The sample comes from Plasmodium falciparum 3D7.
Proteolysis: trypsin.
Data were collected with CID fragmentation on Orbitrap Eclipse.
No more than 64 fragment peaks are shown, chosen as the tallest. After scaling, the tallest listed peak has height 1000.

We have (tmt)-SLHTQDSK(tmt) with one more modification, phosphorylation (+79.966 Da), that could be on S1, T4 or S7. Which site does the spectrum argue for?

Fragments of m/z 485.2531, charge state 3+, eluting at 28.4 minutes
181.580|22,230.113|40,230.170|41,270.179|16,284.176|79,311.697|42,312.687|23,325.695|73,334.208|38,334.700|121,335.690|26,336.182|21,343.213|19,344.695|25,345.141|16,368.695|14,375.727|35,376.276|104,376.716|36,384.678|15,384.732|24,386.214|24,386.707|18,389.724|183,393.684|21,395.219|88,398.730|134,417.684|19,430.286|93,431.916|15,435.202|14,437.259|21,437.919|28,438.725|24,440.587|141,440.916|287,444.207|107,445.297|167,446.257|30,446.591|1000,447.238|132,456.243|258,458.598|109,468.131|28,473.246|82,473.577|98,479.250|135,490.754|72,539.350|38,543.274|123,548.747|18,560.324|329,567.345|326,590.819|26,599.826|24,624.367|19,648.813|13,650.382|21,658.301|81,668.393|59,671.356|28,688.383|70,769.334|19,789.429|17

The modified residue is S7: (tmt)-SLHTQDS(ph)K(tmt). On the basis of b5 2+ at 398.730, b6 2+ at 456.243 and y2 at 543.274, the site that fits is S7, not T4. On the basis of b5 2+ at 398.730, b6 2+ at 456.243 and b3 at 567.345, the site that fits is S7, not S1.

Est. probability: 99%
Peaks accounted for:
560.324  y3-H3PO4
567.345  b3
456.243  b6 2+
389.724  b5-H2O 2+
445.297  y2-H3PO4
479.250  precursor-H2O 3+
398.730  b5 2+
447.238  b6-H2O 2+
543.274  y2
334.700  b4 2+
444.207  y5 2+
376.276  y1
430.286  b2
395.219  y5-H3PO4 2+
658.301  y3
284.176  b3 2+
325.695  b4-H2O 2+
490.754  b7-H3PO4 2+
688.383  y4-H3PO4
668.393  b4
230.170  intact tag
230.113  internal-TQ
539.350  a3
344.695  y4-H3PO4 2+
393.684  y4 2+
650.382  b4-H2O
769.334  y4-NH3
789.429  y5-H3PO4
345.141  internal-TQD
384.678  y4-H2O 2+
435.202  y5-H2O 2+